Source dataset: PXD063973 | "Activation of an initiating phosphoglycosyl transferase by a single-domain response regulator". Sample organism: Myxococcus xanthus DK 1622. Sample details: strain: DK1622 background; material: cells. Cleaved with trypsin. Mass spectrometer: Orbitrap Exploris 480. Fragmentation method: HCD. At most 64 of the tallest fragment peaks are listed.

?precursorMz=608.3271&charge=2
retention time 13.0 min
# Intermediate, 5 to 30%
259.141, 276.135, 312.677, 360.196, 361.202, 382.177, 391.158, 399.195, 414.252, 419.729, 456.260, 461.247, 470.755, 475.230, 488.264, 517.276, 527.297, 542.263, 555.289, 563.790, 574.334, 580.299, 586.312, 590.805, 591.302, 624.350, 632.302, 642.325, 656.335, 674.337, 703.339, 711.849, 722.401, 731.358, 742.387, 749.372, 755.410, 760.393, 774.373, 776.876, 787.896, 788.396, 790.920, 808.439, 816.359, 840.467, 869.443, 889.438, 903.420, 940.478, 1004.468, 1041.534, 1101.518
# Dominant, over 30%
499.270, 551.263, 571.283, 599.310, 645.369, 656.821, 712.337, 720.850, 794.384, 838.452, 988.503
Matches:
- ARVEDALNATR (0.99)
Mods: none
Molecular formula: C49H86N18O18
Calculated monoisotopic mass: 1214.6367 Da
Explained intensity: 32%
Backbone bonds with an ion: 9 of 10
Fragment ions: y2-17 at 259.141; b4 at 456.260; y4 at 461.247; b9(2+) at 470.755; b5 at 571.283; y5 at 574.334; precursor-18(2+) at 599.310; b6 at 642.325; y6 at 645.369; y7-18 at 742.387; b7 at 755.410; y7 at 760.393; b8 at 869.443; y8 at 889.438; b9 at 940.478; y9 at 988.503; b10 at 1041.534